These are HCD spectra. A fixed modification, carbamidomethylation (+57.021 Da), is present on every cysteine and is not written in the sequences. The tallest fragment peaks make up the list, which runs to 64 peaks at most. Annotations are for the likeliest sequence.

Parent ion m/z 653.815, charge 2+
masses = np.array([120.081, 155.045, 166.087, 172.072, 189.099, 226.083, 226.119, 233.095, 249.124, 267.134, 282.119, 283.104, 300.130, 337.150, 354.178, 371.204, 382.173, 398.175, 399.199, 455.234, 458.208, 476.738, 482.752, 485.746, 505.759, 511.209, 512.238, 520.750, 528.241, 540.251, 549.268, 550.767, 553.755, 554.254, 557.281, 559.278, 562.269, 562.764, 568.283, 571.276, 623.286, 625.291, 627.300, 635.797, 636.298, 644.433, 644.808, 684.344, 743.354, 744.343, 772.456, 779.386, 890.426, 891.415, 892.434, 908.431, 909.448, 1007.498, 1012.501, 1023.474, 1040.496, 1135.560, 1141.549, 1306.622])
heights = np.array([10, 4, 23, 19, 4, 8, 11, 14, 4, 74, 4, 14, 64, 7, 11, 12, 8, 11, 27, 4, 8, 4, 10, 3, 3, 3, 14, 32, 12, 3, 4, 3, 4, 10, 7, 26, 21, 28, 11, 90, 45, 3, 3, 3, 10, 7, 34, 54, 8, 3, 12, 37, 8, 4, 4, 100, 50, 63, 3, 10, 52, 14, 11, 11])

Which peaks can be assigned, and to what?
166.087 [y1]; 267.134 [y2]; 398.175 [y3]; 623.286 [y5]; 779.386 [y6]; 908.431 [y7]; 1007.498 [y8]; 1135.560 [y9]; 568.283 [y9^2]; 172.072 [b2]; 300.130 [b3]; 399.199 [b4]; 528.241 [b5]; 684.344 [b6]; 909.448 [b8]; 455.234 [b8^2]; 1040.496 [b9]; 520.750 [b9^2]; 1141.549 [b10]; 571.276 [b10^2]; 249.124 [y2-H2O]; 890.426 [y7-H2O]; 559.278 [y9-H2O^2]; 155.045 [b2-NH3]; 282.119 [b3-H2O]; 283.104 [b3-NH3]; 382.173 [b4-NH3]; 892.434 [b8-NH3]; 1023.474 [b9-NH3]; 512.238 [b9-NH3^2]; 562.269 [b10-H2O^2]; 562.764 [b10-NH3^2]; 371.204 [a4]; 1012.501 [a9]; 644.808 [p-H2O^2]; 1306.622 [p]; 226.119 [internal PQ]; 233.095 [internal MT]; 458.208 [internal PQMT]; 120.081 [imm F]

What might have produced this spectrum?
GNQVQ(deam)RPQMTF
Probability correct: 99%